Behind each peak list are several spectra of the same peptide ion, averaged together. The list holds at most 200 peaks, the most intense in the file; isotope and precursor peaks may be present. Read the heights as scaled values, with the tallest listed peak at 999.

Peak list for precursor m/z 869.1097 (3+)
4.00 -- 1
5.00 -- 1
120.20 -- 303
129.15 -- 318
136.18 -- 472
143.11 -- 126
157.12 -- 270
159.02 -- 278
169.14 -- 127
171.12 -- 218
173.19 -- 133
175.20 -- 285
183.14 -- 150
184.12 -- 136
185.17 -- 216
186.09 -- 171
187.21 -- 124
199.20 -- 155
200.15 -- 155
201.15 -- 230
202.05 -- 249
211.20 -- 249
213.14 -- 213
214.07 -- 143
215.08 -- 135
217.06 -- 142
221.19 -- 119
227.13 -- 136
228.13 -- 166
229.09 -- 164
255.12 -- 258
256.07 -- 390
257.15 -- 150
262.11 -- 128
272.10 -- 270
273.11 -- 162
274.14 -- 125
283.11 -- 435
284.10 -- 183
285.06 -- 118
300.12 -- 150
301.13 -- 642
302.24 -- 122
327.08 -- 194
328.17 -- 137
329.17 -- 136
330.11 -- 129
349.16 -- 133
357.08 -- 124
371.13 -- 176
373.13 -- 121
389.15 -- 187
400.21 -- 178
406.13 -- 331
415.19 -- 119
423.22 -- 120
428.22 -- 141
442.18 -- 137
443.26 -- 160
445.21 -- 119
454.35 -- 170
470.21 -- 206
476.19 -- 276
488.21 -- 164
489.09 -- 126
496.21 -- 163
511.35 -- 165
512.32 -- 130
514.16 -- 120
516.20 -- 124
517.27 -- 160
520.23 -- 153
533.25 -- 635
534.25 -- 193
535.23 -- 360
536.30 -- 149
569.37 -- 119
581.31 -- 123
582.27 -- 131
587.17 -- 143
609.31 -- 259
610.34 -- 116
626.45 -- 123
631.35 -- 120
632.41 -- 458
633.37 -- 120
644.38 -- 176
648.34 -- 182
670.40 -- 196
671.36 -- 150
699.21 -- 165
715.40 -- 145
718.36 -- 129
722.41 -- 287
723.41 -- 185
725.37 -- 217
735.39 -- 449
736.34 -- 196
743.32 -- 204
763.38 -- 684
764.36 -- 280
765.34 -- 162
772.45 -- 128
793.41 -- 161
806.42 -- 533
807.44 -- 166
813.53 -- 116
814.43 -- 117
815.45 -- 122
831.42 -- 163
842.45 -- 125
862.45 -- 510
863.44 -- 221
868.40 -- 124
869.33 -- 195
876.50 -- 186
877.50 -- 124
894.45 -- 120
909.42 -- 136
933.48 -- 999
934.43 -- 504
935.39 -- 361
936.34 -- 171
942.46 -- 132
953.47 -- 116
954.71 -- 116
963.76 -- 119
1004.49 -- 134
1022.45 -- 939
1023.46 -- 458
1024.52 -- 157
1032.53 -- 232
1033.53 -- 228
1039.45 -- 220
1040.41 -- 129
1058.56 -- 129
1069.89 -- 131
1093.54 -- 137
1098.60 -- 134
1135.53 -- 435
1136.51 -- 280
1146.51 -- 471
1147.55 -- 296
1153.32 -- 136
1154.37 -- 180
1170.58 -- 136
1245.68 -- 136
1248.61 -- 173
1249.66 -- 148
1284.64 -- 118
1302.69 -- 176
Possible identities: {"NSVPDWPLIATYLISEASLEGSSR": 0.99}
Modified residues: none
Chemical formula: C116H181N29O39
Calculated monoisotopic mass: 2604.3071 Da
Backbone bonds with an ion: 16 of 23
Order taken from the database: N1-S2, P4-W6, P7-L8, I9-A10, T11-Y12, S23-R24
Assignments:
Y immonium	136.18
y1-H2O	157.12
W immonium	159.02
y1 or y3(2+)	175.20
b2	202.05
y2	262.11
b3-H2O	283.11
b3	301.13
y3	349.16
y4-NH3	389.15
y4	406.13
b5-NH3	496.21
y5-H2O	517.27
y5	535.23
y5 iso1	536.30
y6	648.34
b6	699.21
y7-NH3	718.36
y7	735.39
y7 iso1	736.34
y8	806.42
y8 iso1	807.44
b8	909.42
y9	935.39
y9 iso1	936.34
b9-H2O or y10-H2O	1004.49
y10	1022.45
y10 iso1	1023.46
b10	1093.54
y11	1135.53
y11 iso1	1136.51
y21(2+)	1153.32
y12	1248.61
y12 iso1	1249.66

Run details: The sample was sourced from Zea mays. The spectra were recorded with HCD fragmentation. Fragment m/z values are accurate only to about 0.5.